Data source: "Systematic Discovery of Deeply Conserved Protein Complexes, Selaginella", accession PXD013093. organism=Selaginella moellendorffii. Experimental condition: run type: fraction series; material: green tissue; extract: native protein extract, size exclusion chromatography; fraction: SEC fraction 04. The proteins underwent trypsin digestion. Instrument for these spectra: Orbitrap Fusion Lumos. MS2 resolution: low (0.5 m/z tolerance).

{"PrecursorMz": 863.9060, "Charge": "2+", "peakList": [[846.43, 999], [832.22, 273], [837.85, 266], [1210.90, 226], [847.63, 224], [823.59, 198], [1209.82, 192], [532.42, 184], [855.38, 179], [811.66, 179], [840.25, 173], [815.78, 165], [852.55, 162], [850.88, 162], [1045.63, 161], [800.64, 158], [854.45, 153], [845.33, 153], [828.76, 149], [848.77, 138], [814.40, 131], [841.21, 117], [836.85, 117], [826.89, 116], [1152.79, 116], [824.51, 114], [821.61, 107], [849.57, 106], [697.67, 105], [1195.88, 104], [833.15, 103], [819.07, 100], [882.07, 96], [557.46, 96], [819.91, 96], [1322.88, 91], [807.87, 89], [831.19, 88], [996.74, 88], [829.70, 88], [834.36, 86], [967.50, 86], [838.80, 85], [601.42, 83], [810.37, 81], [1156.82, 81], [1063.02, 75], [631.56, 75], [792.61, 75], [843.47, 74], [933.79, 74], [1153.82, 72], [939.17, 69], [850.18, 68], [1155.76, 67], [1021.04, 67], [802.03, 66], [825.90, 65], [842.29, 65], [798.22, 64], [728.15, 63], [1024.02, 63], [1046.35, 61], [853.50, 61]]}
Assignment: EAGM(+15.99)IGSTM(+15.99)DAVGGGLTK (very likely, 90%)
PTMs: oxidation on M4 and oxidation on M9 | Chemical formula: C69H119N19O28S2 | Precursor mass error: +3.5 ppm | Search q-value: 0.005 | Neutral mass: 1725.797 Da
Peak annotations: 1209.82 (y13) | 532.42 (y6) | 855.38 (precursor-H2O++) | 800.64 (y9-NH3) | 1152.79 (y12) | 557.46 (b6-H2O) | 1322.88 (y14) | 631.56 (y7) | 1153.82 (y12 13C)